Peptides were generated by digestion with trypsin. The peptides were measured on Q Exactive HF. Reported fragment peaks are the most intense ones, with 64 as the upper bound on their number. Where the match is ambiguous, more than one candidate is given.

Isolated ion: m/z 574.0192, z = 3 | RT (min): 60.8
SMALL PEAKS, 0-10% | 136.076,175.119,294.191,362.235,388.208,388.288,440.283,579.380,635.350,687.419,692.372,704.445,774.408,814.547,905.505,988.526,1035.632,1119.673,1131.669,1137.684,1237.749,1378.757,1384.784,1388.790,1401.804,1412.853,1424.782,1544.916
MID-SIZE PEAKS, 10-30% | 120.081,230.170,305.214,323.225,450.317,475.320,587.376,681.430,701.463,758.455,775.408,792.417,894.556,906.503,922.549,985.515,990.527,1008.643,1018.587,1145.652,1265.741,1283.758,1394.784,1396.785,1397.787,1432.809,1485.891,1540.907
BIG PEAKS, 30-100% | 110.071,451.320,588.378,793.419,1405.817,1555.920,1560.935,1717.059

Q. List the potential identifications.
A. (tmtpro)-GLC(cam)GTILIHK(tmtpro)
How sure: 99%

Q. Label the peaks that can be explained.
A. 451.32: y1, 588.38: y2, 701.46: y3, 814.55: y4, 362.24: b1, 475.32: b2, 635.35: b3, 692.37: b4, 793.42: b5, 906.50: b6, 775.41: b5-H2O, 110.07: imm(H), 305.21: tag ion

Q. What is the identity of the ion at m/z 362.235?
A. The peak at m/z 362.235 is assigned to b1, which represents the first residue (G), charge 1+.